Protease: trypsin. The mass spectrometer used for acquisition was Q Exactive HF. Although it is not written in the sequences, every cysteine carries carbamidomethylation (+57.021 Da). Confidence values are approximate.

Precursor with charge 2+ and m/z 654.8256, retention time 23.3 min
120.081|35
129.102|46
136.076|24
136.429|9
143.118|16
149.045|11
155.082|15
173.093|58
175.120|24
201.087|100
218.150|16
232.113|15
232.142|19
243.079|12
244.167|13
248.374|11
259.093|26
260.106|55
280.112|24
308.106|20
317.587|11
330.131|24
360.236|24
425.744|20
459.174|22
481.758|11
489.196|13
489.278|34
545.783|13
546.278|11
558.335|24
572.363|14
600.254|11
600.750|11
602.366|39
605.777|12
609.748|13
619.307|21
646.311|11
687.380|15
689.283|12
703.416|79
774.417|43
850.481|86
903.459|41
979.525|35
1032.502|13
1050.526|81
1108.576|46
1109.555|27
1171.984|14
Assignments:
ion	m/z
y1+	175.120
y2+	232.142
y3+	360.236
y4+	489.278
y5+	602.366
y6+	703.416
y7+	850.481
y7++	425.744
y8+	979.525
y9+	1108.576
y10++	619.307
b2+	201.087
b3+	330.131
b4+	459.174
y8-NH3++	481.758
y9-H2O++	545.783
y9-NH3++	546.278
b6-H2O+	689.283
a2+	173.093
parent-NH3++	646.311
EE internal	259.093
imm F	120.081
ID: AEEEFTIEKGR - 99%
Formula: C56H89N15O21
Calculated monoisotopic mass: 1307.6357 Da
Precursor error: +0.7 ppm
Explained intensity: 54%
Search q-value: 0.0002
Measured neutral mass: 1307.637 Da
Order not fixed by the main ion series: none